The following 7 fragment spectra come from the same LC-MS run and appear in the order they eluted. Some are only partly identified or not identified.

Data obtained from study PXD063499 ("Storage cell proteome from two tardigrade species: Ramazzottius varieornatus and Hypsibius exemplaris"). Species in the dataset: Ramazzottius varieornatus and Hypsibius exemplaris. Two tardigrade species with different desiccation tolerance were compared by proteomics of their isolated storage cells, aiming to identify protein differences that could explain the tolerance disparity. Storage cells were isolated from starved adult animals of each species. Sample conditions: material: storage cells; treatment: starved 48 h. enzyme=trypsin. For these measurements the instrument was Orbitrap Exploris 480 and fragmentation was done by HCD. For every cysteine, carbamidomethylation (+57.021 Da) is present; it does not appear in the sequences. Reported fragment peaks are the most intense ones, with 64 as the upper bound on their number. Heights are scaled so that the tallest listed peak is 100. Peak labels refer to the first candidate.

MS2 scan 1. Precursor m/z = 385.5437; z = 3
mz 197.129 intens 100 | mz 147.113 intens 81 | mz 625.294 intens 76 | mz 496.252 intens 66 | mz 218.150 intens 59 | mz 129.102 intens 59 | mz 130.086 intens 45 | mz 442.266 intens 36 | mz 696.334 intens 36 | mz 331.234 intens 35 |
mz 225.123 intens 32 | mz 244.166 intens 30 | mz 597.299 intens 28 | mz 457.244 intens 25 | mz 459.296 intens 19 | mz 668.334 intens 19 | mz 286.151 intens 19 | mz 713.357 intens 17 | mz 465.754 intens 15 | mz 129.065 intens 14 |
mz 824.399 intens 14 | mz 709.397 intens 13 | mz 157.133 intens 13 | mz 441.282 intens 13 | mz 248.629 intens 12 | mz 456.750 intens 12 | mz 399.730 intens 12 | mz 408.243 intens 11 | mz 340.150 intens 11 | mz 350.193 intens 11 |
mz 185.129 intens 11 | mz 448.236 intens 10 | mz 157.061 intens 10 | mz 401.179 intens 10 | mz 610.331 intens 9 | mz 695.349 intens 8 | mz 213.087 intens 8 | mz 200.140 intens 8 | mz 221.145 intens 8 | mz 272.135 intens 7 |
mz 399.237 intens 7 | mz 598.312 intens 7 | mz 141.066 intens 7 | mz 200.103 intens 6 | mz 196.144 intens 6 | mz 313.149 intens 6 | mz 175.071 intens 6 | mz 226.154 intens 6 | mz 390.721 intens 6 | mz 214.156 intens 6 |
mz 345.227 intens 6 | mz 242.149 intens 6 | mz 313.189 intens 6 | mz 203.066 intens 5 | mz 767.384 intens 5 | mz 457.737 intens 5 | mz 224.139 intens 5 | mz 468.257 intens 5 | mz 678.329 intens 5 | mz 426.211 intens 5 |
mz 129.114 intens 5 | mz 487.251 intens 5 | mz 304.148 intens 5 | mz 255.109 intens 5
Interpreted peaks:
m/z 147.11: y1+
m/z 218.15: y2+
m/z 331.23: y3+
m/z 459.30: y4+
m/z 399.24: y7++
m/z 456.75: y8++
m/z 625.29: b5+
m/z 313.15: b5++
m/z 696.33: b6+
m/z 824.40: b7+
m/z 129.10: y1-H2O+
m/z 130.09: y1-NH3+
m/z 200.14: y2-H2O+
m/z 441.28: y4-H2O+
m/z 442.27: y4-NH3+
m/z 390.72: y7-NH3++
m/z 448.24: y8-NH3++
m/z 225.12: b2-H2O+
m/z 340.15: b3-H2O+
m/z 496.25: b4-H2O+
m/z 248.63: b4-H2O++
m/z 304.15: b5-H2O++
m/z 678.33: b6-H2O+
m/z 597.30: a5+
m/z 668.33: a6+
m/z 157.13: internal LA-CO
m/z 185.13: internal LA
m/z 200.10: internal AQ
m/z 214.16: internal QL-CO
m/z 242.15: internal QL
m/z 272.14: internal DR
m/z 313.19: internal AQL
m/z 129.11: immonium R
Plausible peptides:
1) ELDRE(-h2o)AQLAK | possible, 45%
2) E(-h2o)LDREAQLAK | unlikely, 20%
3) ELD(-h2o)REAQLAK | unlikely, 20%
Taxon: Ramazzottius varieornatus

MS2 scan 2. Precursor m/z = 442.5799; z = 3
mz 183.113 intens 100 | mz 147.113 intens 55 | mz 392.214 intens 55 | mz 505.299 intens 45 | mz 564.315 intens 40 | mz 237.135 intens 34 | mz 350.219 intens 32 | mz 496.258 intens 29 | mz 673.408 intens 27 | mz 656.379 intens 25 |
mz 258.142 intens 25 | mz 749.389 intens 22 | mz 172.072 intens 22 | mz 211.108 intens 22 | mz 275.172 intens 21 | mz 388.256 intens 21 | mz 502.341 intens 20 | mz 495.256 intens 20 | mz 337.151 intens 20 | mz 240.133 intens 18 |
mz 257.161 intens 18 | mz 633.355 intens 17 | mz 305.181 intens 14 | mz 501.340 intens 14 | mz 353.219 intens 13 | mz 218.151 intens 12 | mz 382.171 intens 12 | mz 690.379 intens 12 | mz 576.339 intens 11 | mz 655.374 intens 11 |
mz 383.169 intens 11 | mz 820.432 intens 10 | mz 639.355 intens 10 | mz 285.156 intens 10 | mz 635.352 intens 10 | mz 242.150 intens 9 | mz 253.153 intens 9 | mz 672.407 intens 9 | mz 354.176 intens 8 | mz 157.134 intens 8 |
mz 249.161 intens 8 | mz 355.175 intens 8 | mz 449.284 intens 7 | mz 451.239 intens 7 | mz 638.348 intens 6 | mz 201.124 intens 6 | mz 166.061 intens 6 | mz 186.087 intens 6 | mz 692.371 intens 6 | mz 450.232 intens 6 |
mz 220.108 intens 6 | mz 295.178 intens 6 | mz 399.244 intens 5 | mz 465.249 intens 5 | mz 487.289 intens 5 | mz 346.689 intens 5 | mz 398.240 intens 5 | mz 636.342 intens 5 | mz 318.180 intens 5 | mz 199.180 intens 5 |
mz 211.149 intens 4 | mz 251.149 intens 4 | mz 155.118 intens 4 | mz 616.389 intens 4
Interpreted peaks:
m/z 147.11: y1+
m/z 218.15: y2+
m/z 305.18: y3+
m/z 392.21: y4+
m/z 505.30: y5+
m/z 253.15: y5++
m/z 576.34: y6+
m/z 633.36: y7+
m/z 690.38: y8+
m/z 237.14: b2+
m/z 350.22: b3+
m/z 449.28: b4+
m/z 564.32: b5+
m/z 635.35: b6+
m/z 318.18: b6++
m/z 692.37: b7+
m/z 346.69: b7++
m/z 749.39: b8+
m/z 820.43: b9+
m/z 201.12: y2-NH3+
m/z 487.29: y5-H2O+
m/z 186.09: internal AGG
m/z 242.15: internal GAL
m/z 251.15: internal HI
m/z 465.25: internal HIVD
Plausible peptides:
1) VHIVDAGGALSSAK isolated at M+1 | confident, 99%
Bonds covered: 12 of 13
Taxon: Ramazzottius varieornatus

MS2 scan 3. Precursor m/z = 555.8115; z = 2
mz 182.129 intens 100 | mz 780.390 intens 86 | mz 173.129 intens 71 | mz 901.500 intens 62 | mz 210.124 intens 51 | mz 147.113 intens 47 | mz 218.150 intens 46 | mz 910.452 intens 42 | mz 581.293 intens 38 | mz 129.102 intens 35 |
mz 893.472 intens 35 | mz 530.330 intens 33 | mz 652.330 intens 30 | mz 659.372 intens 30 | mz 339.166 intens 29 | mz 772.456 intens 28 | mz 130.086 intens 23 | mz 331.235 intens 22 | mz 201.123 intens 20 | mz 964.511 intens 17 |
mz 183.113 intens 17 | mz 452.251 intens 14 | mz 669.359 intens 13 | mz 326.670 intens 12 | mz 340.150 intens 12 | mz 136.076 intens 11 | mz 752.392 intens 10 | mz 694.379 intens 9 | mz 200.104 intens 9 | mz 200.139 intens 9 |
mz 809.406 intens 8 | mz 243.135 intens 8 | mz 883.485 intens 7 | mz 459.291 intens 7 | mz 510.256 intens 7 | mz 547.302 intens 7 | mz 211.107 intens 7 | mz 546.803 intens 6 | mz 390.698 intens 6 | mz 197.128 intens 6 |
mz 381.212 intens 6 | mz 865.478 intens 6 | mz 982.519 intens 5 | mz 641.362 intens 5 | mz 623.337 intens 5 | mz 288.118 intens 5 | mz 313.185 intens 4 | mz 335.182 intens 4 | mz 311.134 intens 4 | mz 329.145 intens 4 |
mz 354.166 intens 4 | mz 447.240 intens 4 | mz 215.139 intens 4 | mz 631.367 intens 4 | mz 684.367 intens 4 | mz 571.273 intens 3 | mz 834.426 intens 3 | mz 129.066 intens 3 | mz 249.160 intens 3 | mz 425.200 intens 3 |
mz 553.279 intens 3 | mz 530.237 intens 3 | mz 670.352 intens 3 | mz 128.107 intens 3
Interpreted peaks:
m/z 147.11: y1+
m/z 218.15: y2+
m/z 331.24: y3+
m/z 459.29: y4+
m/z 530.33: y5+
m/z 659.37: y6+
m/z 772.46: y7+
m/z 883.49: y8+
m/z 339.17: b3+
m/z 452.25: b4+
m/z 581.29: b5+
m/z 652.33: b6+
m/z 780.39: b7+
m/z 893.47: b8+
m/z 964.51: b9+
m/z 129.10: y1-H2O+
m/z 130.09: y1-NH3+
m/z 201.12: y2-NH3+
m/z 641.36: y6-H2O+
m/z 865.48: y8-H2O+
m/z 210.12: b2-H2O+
m/z 211.11: b2-NH3+
m/z 200.14: a2+
m/z 752.39: a7+
m/z 546.80: prec-H2O++
m/z 547.30: prec-NH3++
m/z 200.10: internal AQ
m/z 215.14: internal LE-CO
m/z 243.14: internal LE
m/z 311.13: internal EAQ-H2O
m/z 313.19: internal AQL
m/z 329.15: internal EAQ
m/z 354.17: internal E(-h2o)LE
m/z 425.20: internal E(-h2o)LEA
Plausible peptides:
1) QVE(-h2o)LEAQLAK | probable, 85%
Mass error: +0.3 ppm
Bonds covered: 8 of 9
Taxon: Ramazzottius varieornatus

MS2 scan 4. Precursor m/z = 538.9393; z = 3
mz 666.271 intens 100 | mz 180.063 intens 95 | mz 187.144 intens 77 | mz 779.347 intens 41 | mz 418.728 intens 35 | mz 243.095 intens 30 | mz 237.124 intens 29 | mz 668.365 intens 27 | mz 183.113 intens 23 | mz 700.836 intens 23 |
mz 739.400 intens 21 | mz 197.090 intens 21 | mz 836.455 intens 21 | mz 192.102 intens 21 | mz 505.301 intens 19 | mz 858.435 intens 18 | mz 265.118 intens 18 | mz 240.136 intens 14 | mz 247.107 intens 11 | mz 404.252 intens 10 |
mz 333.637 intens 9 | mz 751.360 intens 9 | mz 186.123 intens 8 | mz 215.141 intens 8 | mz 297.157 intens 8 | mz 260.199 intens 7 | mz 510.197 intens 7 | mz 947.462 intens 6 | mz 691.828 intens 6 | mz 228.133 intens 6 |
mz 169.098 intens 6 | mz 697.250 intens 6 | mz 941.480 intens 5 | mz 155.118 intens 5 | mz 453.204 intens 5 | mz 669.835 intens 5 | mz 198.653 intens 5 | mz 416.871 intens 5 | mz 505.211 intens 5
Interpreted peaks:
m/z 260.20: y2+
m/z 404.25: y4+
m/z 505.30: y5+
m/z 668.37: y6+
m/z 739.40: y7+
m/z 836.46: y8+
m/z 418.73: y8++
m/z 700.84: y13++
m/z 215.14: b2+
m/z 666.27: b6+
m/z 779.35: b7+
m/z 947.46: b9+
m/z 691.83: y13-H2O++
m/z 187.14: a2+
m/z 751.36: a7+
m/z 169.10: internal PA
m/z 247.11: internal LE(na)-H2O
m/z 265.12: internal LE(na)
Plausible peptides:
1) TLENADIPAYTGSIK + a sodium ion in place of a proton (+21.982 Da) (site open) | probable, 90%
Taxon: Ramazzottius varieornatus

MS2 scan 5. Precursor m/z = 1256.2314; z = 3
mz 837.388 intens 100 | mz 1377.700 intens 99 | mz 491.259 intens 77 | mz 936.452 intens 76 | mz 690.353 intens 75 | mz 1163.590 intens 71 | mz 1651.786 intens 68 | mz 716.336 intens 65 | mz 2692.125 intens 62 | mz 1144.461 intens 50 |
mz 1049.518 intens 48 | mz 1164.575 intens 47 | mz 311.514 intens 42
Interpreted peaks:
m/z 491.26: y5+
m/z 690.35: y7+
m/z 837.39: y8+
m/z 936.45: y9+
m/z 1163.59: y11+
m/z 1377.70: y13+
m/z 716.34: b6+
Plausible peptides:
1) SKIEEEPEEEEGEVDETGVDSADVNLVM(ox)AQSGATR isolated at M+1 | possible, 60%

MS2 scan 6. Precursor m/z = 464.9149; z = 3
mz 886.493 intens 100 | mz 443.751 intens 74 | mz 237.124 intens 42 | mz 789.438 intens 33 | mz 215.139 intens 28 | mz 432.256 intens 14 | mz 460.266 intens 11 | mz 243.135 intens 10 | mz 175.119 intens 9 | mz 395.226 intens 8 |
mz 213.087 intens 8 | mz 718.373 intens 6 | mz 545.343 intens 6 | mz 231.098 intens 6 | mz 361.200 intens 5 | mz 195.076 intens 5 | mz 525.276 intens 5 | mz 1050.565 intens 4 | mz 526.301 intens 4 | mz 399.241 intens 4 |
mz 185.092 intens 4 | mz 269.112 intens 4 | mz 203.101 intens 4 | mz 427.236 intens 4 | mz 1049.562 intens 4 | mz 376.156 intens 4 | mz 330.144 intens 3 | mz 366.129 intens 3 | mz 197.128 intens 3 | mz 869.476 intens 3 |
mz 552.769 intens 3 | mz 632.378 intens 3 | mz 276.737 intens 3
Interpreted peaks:
m/z 175.12: y1+
m/z 361.20: y2+
m/z 460.27: y3+
m/z 789.44: y6+
m/z 395.23: y6++
m/z 886.49: y7+
m/z 443.75: y7++
m/z 1049.56: y8+
m/z 525.28: y8++
m/z 243.14: b2+
m/z 869.48: y7-NH3+
m/z 215.14: a2+
m/z 197.13: internal PV
m/z 203.10: internal ET-CO
m/z 213.09: internal ET-H2O
m/z 231.10: internal ET
m/z 427.24: internal PVT(-h2o)F
m/z 526.30: internal PVT(-h2o)FV
m/z 1050.57: y8+ iso1
Plausible peptides:
1) IETYPVT(-h2o)FVWR | probable, 85%
Mass error: -0.6 ppm
Bonds covered: 7 of 10
Taxon: Ramazzottius varieornatus

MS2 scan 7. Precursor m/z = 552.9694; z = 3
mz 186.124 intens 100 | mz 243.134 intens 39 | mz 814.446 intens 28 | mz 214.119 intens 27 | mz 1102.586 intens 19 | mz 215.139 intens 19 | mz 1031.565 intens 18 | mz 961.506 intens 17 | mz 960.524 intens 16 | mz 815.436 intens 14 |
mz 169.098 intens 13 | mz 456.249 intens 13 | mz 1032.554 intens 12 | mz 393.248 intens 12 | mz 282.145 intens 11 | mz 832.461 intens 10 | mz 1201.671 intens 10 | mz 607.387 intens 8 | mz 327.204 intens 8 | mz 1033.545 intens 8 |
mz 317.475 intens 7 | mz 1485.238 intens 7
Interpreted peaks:
m/z 393.25: y3+
m/z 607.39: y5+
m/z 960.52: y9+
m/z 1031.57: y10+
m/z 1102.59: y11+
m/z 1201.67: y12+
m/z 214.12: b2+
m/z 327.20: b3+
m/z 456.25: b4+
m/z 832.46: y8-NH3+
m/z 186.12: a2+
m/z 215.14: internal TI
m/z 243.13: internal LE
Plausible peptides:
1) NVLEVAAE(-h2o)NGATIFVK | likely, 80%